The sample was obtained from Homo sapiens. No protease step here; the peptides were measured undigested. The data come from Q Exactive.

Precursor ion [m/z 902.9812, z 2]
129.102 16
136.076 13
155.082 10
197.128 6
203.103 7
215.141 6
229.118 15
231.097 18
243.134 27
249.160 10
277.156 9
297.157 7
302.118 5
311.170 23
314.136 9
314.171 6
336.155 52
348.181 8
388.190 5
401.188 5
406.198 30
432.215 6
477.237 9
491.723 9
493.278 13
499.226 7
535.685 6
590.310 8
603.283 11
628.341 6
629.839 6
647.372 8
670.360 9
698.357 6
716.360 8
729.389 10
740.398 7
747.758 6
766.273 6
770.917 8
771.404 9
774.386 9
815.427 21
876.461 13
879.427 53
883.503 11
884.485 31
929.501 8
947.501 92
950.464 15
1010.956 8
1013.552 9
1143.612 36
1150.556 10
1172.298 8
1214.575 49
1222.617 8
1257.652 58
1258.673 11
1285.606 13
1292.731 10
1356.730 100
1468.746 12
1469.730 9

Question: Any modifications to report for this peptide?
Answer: Yes, it carries oxidation on M4.

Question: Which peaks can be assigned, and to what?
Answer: 348.18 = y3 +TEV, 929.50 = y9, 628.34 = b6, 729.39 = b7 +T, 876.46 = b8 +F, 947.50 = b9 +A, 1143.61 = b11 +PV, 1257.65 = b12 +N, 1356.73 = b13 +V, 229.12 = y2-H2O, 1258.67 = y12-H2O, 883.50 = b9-CH4SO, 1292.73 = b13-CH4SO, 670.36 = b13-NH3²⁺, 770.92 = b15-H2O²⁺, 771.40 = b15-NH3²⁺, 302.12 = int. PGM(+15.99), 311.17 = int. PVN

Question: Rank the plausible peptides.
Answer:
* KPGM(+15.99)VVTFAPVNVTTEV [99%]